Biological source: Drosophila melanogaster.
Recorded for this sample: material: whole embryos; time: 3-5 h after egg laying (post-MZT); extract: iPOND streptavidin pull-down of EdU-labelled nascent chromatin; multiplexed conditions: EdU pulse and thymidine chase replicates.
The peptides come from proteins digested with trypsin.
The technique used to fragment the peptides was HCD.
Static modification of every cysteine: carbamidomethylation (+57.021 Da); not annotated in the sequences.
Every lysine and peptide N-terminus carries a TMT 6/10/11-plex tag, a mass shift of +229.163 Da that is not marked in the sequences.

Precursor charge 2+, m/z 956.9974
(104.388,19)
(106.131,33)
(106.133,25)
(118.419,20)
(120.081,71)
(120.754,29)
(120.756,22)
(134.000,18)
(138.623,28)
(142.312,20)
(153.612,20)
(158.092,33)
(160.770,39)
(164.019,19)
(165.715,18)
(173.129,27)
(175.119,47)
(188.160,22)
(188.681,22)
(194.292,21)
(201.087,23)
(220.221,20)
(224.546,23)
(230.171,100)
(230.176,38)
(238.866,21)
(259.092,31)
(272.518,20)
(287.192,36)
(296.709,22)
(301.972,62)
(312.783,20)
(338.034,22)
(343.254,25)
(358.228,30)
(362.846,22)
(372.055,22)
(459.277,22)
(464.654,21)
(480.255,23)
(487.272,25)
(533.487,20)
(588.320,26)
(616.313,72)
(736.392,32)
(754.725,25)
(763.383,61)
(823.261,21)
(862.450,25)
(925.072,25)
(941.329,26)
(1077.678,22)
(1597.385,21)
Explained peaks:
120.081	immonium F
158.092	y1-NH3
175.119	y1
230.171	tag ion
287.192	b1
358.228	b2
459.277	a3
480.255	y4
487.272	b3
588.320	a4
616.313	b4
763.383	b5
862.450	b6
Proposed sequence: GAEEFVIETVEASFR (99%)
Mods: only the fixed ones
Molecular formula: C83[13C]4H134N19[15N]O28
Monoisotopic mass: 1911.9781 Da
Mass error: +1.1 ppm
Share of listed intensity explained: 37%
Cleavages seen: 8 of 14
Protein's organism: Drosophila melanogaster
Precursor neutral mass: 1911.980 Da
Order not fixed by the main ion series: I7-E11, A12-F14